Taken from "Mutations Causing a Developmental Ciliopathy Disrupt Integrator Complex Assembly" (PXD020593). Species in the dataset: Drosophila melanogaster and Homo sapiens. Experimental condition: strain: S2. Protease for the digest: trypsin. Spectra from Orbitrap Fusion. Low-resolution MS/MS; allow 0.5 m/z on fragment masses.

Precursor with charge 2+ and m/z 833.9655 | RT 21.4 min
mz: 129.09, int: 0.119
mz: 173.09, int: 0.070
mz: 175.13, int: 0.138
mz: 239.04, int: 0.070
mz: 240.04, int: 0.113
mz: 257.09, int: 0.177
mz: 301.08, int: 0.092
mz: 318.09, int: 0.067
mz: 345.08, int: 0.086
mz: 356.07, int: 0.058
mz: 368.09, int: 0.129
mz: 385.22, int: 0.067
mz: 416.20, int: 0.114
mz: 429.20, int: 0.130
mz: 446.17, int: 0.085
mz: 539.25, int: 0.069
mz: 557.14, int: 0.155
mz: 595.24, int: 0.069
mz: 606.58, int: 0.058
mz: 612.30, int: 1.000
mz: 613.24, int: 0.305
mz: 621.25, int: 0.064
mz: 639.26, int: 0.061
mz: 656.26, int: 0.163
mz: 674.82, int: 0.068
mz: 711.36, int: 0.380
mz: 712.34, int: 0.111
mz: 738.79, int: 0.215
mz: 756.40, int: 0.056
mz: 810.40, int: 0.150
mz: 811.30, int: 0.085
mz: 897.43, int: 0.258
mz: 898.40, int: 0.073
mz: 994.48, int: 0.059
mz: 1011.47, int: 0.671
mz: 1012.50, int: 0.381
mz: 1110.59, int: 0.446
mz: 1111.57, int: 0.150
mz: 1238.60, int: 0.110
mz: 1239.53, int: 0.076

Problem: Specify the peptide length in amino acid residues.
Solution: 16 residues long.

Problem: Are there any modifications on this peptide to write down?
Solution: No, nothing to report.

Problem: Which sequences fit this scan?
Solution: TAQQQVNSVVPVAGIR
Assignment confidence: 99%

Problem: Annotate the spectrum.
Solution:
mz,ion
175.13,y1 +R
345.08,y3 +GI
416.20,y4 +A
612.30,y6 +PV
711.36,y7 +V
810.40,y8 +V
897.43,y9 +S
1011.47,y10 +N
1110.59,y11 +V
1238.60,y12 +Q
173.09,b2 +TA
301.08,b3 +Q
429.20,b4 +Q
557.14,b5 +Q
656.26,b6 +V
595.24,y6-NH3
994.48,y10-NH3
674.82,y13-H2O++
738.79,y14-H2O++
539.25,b5-H2O
639.26,b6-NH3
613.24,y6 isotope
712.34,y7 isotope
811.30,y8 isotope
898.40,y9 isotope
1012.50,y10 isotope
1111.57,y11 isotope
1239.53,y12 isotope